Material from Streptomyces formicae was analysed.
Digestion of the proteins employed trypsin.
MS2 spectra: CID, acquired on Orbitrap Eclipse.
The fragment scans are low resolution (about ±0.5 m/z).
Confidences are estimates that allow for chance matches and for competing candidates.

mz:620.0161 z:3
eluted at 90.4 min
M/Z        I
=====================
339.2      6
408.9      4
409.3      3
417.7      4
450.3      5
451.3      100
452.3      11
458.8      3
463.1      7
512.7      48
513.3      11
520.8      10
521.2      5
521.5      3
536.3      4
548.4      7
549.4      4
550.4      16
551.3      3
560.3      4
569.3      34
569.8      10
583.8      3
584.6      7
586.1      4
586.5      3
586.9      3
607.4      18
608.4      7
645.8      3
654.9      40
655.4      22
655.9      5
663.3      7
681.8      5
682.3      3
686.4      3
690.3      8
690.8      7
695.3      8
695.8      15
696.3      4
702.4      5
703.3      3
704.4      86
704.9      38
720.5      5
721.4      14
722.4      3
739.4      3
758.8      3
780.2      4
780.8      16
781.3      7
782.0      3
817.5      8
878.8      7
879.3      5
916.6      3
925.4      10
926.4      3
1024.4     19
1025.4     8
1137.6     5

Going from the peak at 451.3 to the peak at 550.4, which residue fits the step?
Peak-to-peak difference 99.1; matches valine (V), residue mass 99.1.

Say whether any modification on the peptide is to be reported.
Yes. To be listed: a TMTpro tag on the N-terminus and a TMTpro tag on K11.

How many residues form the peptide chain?
11 residues in total.

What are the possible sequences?
[TMTpro]-DGDFWVLNGVK[TMTpro]
Confidence in the match: 0.99

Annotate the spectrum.
417.7: y5^2; 451.3: y1; 452.3: y1 iso1; 512.7: b6^2; 550.4: y2; 551.3: y2 iso1; 569.3: b7^2; 607.4: y3; 608.4: y3 iso1; 654.9: b9^2; 695.8: b10-H2O^2 or b10-NH3^2; 704.4: b10^2; 721.4: y4; 722.4: y4 iso1; 739.4: b4; 817.5: y5-NH3; 916.6: y6-NH3; 925.4: b5; 926.4: b5 iso1; 1024.4: b6; 1025.4: b6 iso1; 1137.6: b7

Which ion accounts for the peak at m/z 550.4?
The signal at m/z 550.4 is annotated y2: the last 2 residues (VK), charge 1+.